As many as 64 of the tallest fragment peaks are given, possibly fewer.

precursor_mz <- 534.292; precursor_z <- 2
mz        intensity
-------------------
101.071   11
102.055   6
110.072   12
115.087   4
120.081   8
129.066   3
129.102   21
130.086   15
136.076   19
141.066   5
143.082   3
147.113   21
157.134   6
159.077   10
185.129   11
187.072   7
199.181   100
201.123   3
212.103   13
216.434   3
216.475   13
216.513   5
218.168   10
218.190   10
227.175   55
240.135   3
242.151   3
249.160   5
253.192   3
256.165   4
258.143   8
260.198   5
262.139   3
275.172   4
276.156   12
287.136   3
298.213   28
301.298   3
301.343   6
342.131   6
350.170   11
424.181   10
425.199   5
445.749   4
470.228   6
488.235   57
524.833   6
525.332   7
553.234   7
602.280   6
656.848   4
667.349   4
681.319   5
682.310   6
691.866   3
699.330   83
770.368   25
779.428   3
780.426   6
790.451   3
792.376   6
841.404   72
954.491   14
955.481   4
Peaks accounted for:
  199.181 a2
  699.330 y6
  841.404 y8
  488.235 y4
  227.175 b2
  298.213 b3
  770.368 y7
  147.113 y1
  129.102 y1-H2O
  130.086 y1-NH3
  954.491 y9
  212.103 PN internal
  276.156 y2
  350.170 y6 2+
  185.129 LA internal
  424.181 PNPD internal
  258.143 y2-H2O
  102.055 Imm-E
  602.280 y5
  682.310 y6-NH3
  342.131 PDE internal
  157.134 LA-CO internal
  470.228 y4-H2O
  681.319 y6-H2O
  115.087 AA-CO internal
  256.165 LAA internal
  240.135 AAP internal
  143.082 AA internal
Proposed peptide: ILAAPNPDEK, probability 0.99
Mods: none
Theoretical neutral mass: 1066.5659 Da
Matched intensity: 74%
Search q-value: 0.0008
Source protein: Syntaxin-1B (Stx1b, P61264)
Species: Mus musculus
Measured neutral mass: 1066.569 Da

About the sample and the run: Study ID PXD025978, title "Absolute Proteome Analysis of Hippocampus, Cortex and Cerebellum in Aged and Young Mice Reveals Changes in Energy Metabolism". In terms of species, the sample is from Mus musculus. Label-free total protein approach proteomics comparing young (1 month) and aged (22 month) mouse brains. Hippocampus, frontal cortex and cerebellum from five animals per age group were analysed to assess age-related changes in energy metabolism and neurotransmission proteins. Cleaved with trypsin. Precursors were fragmented using HCD; instrument: Q Exactive HF.